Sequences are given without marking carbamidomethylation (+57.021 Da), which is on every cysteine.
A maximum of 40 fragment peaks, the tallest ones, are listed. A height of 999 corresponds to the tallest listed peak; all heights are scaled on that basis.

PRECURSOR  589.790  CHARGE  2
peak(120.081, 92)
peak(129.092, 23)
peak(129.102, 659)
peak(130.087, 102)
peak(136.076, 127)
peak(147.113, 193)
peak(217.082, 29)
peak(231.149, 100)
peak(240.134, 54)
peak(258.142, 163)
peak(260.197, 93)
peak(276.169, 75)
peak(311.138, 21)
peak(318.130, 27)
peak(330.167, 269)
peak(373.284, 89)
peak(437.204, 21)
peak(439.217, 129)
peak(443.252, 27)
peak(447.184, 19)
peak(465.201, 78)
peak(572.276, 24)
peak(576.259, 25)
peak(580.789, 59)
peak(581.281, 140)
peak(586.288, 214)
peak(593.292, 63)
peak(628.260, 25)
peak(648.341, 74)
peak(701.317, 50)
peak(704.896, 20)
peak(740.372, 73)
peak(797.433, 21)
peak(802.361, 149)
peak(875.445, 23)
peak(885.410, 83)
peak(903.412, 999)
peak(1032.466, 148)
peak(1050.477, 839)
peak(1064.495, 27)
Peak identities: 147.113 [y1] | 439.217 [y3] | 586.288 [y4] | 701.317 [y5] | 802.361 [y6] | 1050.477 [y8] | 276.169 [b2] | 593.292 [b5] | 740.372 [b6] | 903.412 [b7] | 1032.466 [b8] | 129.102 [y1-H2O] | 130.087 [y1-NH3] | 258.142 [y2-H2O] | 576.259 [b5-NH3] | 885.410 [b7-H2O] | 580.789 [precursor-H2O^2+] | 581.281 [precursor-NH3^2+] | 217.082 [int. TD] | 311.138 [int. FY] | 318.130 [int. TTD] | 465.201 [int. FTTD] | 120.081 [imm(F)] | 136.076 [imm(Y)]
Best match: KFTTDFYEK (very strong, 99%)
Intensity explained: 83% | Bond coverage: 8 of 8 | Protein's organism: Trichoplusia ni | Neutral mass: 1177.565 Da

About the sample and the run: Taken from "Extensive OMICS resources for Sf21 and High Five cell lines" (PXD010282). Species listed for the study: Spodoptera frugiperda and Trichoplusia ni. The sample: strain: High Five; material: cells; extract: tryptic peptides, high pH reversed-phase prefractionated; method: MaxQuant Andromeda peak list, HCD FTMS. Digestion protease: trypsin. Fragment m/z values are singly charged equivalents where a charge could be assigned, and as recorded otherwise.